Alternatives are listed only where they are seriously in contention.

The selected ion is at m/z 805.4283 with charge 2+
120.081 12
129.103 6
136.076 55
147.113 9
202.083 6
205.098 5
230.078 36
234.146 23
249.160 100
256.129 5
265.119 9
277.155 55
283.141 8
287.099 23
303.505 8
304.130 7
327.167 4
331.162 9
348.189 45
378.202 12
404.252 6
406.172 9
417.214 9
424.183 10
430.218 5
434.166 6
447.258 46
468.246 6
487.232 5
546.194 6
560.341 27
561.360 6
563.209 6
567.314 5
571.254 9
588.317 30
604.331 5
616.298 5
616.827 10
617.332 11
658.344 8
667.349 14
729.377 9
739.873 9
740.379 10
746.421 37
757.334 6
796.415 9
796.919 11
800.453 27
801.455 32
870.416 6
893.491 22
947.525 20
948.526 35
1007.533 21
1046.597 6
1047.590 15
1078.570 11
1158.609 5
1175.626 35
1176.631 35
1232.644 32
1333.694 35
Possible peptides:
1. IYTGPANFWIVNSK [0.99]
PTMs: none | Chemical formula: C77H112N18O20 | Monoisotopic mass: 1608.8300 Da | Bond coverage: 12 of 13 | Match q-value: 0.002 | From protein: Extracellular solute-binding protein (KB449_26640, A0ABT6TP79) | Protein positions: 321-334 | Measured neutral mass: 1608.842 Da | Termini: one end was not made by the enzyme
Explained peaks: 249.160 a2, 136.076 imm. Y, 277.155 b2, 447.258 y4, 348.189 y3, 746.421 y6, 1333.694 y12, 1176.631 y10 iso1, 1175.626 y10, 1232.644 y11, 588.317 y10^2, 560.341 y5, 234.146 y2, 893.491 y7, 1007.533 y8, 667.349 y12^2, 378.202 b3, 120.081 imm. F, 1078.570 y9, 796.919 p-H2O^2 iso1, 617.332 y11^2 iso1, 616.827 y11^2, 740.379 y13-H2O^2 iso1, 331.162 y3-NH3, 796.415 p-H2O^2, 147.113 y1, 729.377 internal PANFWI, 417.214 b4-H2O, 739.873 y13-H2O^2, 265.119 internal YT, 283.141 internal PAN, 658.344 y12-H2O^2, 129.103 y1-H2O, 202.083 internal NS, 256.129 internal TGP, 327.167 internal TGPA

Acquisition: The sample derives from Cohnella sp. Recorded for this sample: strain: 56 VKM B-36720; genome: JAZDQE000000000; material: culture supernatant (secretome); extract: in-gel tryptic digest. The digesting enzyme was trypsin. The measurements used Q Exactive HF as the mass spectrometer and HCD for fragmentation.